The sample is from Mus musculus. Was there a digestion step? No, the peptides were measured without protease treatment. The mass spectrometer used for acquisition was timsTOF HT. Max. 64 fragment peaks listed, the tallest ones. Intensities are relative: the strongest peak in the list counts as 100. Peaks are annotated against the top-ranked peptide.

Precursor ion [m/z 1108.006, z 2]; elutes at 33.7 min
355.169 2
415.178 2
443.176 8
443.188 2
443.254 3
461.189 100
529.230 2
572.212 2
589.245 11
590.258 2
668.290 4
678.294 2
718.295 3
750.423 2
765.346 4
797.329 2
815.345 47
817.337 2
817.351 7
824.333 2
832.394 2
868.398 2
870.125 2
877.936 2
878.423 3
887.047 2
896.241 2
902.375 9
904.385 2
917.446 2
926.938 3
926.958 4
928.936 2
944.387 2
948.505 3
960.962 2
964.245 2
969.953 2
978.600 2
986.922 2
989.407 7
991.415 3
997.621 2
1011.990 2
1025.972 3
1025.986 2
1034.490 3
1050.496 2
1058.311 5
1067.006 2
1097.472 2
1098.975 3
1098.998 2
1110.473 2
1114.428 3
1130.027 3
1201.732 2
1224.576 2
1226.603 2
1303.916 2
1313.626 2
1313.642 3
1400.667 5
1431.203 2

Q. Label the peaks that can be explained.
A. 461.189 (y(4)) | 589.245 (y(5)) | 718.295 (y(6)) | 815.345 (y(7)) | 902.375 (y(8)) | 989.407 (y(9)) | 443.254 (b(4)) | 750.423 (b(7)) | 1226.603 (b(11)) | 1313.642 (b(12)) | 1400.667 (b(13)) | 969.953 (b(18)²⁺) | 1034.490 (b(19)²⁺) | 443.176 (y(4)-H2O) | 572.212 (y(5)-NH3) | 797.329 (y(7)-H2O) | 917.446 (b(17)-H2O²⁺) | 960.962 (b(18)-H2O²⁺) | 1025.972 (b(19)-NH3²⁺) | 1098.998 (p-H2O²⁺) | 668.290 (internal PEQPSE)

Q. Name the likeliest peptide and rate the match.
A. TDILAVHDFDVSSPEQPSEE, probability 99%

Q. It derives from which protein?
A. Protein Niban 1 (Niban1, Q3UW53), residues 906 to 925.

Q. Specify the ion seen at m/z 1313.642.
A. The peak at m/z 1313.642 comes from b(12), that is, the first 12 residues (TDILAVHDFDVS), charge 1+.

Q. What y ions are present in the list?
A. y4, y5, y6, y7, y8 and y9.